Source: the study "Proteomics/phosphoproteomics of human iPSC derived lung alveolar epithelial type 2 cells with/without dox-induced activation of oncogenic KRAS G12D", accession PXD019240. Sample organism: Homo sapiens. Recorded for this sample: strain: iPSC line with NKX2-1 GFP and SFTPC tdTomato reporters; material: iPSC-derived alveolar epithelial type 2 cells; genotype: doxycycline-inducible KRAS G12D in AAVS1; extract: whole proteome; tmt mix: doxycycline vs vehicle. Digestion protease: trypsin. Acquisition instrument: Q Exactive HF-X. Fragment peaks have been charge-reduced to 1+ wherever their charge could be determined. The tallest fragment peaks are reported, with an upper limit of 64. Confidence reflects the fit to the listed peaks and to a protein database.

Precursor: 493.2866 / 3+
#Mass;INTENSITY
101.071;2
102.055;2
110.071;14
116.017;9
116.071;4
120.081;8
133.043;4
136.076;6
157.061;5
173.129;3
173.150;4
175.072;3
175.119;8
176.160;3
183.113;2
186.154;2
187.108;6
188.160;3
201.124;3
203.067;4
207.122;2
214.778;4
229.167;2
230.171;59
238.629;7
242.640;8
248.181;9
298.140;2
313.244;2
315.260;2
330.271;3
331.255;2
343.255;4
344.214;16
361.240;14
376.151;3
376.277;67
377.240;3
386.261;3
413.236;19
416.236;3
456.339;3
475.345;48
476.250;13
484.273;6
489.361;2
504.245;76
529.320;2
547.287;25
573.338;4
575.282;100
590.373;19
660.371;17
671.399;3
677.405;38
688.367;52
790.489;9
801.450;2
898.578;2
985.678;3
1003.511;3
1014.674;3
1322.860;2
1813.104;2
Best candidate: (+229.16)-NC(+57.02)AIISDVK(+229.16)
Estimated probability: 99%
Competing matches: none
PTMs: a TMT 6/10/11-plex tag on the N-terminus, carbamidomethylation on C2 and a TMT 6/10/11-plex tag on K9
Formula: C58[13C]8H114N14[15N]2O19S
Bond coverage: 8 of 8
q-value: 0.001
Protein match: Lysine-specific demethylase 3B (KDM3B, Q7LBC6)
Protein's organism: Homo sapiens
Measured neutral mass: 1476.838 Da
Peaks accounted for: C(cam) immonium = 133.043, internal IS-CO = 173.129, internal SD-CO = 175.072, internal IS-H2O = 183.113, internal IS = 201.124, internal SD = 203.067, tag ion = 230.171, b(1) = 344.214, y(1) = 376.277, y(2) = 475.345, a(2) = 476.250, b(2) = 504.245, a(3) = 547.287, b(3) = 575.282, y(3) = 590.373, a(4) = 660.371, y(4) = 677.405, b(4) = 688.367, y(5) = 790.489, b(5) = 801.450, b(7) = 1003.511